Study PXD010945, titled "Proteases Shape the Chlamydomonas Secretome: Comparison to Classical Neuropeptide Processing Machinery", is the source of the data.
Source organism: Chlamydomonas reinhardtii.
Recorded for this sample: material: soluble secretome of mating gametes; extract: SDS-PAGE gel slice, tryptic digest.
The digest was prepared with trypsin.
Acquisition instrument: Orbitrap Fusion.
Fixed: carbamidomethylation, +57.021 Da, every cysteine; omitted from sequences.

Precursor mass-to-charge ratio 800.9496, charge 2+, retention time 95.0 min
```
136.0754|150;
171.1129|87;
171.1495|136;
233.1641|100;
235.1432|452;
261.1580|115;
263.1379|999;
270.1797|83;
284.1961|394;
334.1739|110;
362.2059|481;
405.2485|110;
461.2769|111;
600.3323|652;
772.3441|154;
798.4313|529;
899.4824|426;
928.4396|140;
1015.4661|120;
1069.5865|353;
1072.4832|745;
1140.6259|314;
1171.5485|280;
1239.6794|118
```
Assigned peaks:
Imm-Y	136.0754
int(VA)	171.1129
a2	235.1432
b2	263.1379
int(VVA)	270.1797
b3	362.2059
b4	461.2769
y6	600.3323
y8	798.4313
y9	899.4824
y11	1069.5865
y12	1140.6259
y13	1239.6794
Best candidate: YVVVAGITPTPLGEGK
Chance of being right: 90%
Mods: none
Elemental formula: C74H121N17O22
Calculated mass: 1599.8872 Da
Mass error: -1.6 ppm
Matched intensity: 66%
Cleavages seen: 7 of 15
Taxon: Chlamydomonas reinhardtii
Neutral mass: 1599.885 Da
Order taken from the database: Y1-V2, G6-I7, P9-T10, P11-K16